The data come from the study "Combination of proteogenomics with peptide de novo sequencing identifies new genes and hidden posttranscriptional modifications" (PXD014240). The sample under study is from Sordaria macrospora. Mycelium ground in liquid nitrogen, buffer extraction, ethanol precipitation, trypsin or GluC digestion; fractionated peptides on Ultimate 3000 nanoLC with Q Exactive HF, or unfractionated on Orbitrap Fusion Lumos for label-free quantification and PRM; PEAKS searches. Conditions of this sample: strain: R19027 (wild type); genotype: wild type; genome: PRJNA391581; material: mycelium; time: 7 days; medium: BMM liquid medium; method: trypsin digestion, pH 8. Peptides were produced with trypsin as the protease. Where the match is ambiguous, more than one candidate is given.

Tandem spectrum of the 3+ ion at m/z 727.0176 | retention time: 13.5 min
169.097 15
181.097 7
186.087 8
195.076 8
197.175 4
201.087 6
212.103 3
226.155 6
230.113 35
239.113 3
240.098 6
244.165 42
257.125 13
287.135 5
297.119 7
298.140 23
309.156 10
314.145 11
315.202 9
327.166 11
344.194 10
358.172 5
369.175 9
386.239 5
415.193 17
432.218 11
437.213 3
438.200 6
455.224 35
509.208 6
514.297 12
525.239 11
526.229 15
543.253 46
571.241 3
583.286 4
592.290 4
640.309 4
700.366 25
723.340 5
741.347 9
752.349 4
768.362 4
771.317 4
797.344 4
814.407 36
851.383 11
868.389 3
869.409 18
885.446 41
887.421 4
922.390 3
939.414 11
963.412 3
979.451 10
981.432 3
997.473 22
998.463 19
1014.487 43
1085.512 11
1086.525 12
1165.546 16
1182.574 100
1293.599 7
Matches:
* TQGQQPTQQPAEANGEQAAPK (0.99)
Modifications: none
Chemical formula: C89H143N29O35
Matched intensity: 83%
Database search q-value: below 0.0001
Source protein: Polyadenylate-binding protein (SMACR_03445, A0A8S8ZXM2)
Observed mass: 2178.031 Da
Peaks accounted for:
* 169.097 = PA internal
* 186.087 = QG internal
* 201.087 = AE internal
* 212.103 = b2-H2O
* 226.155 = y2-H2O
* 230.113 = b2
* 244.165 = y2
* 257.125 = QQ internal
* 287.135 = b3
* 298.140 = PAE internal
* 309.156 = QPT-H2O internal
* 314.145 = QGQ internal
* 315.202 = y3
* 327.166 = QPT internal
* 358.172 = TQQ internal
* 369.175 = PAEA internal
* 386.239 = y4
* 415.193 = b4
* 455.224 = QQPT internal
* 514.297 = y5
* 525.239 = b5-H2O
* 526.229 = b5-NH3
* 543.253 = b5
* 583.286 = y12-NH3++
* 640.309 = b6
* 700.366 = y7
* 723.340 = b7-H2O
* 741.347 = b7
* 814.407 = y8
* 869.409 = b8
* 885.446 = y9
* 979.451 = b9-H2O
* 997.473 = b9
* 1014.487 = y10
* 1085.512 = y11
* 1086.525 = y11 M+1
* 1165.546 = b11
* 1182.574 = y12
* 1293.599 = y13-NH3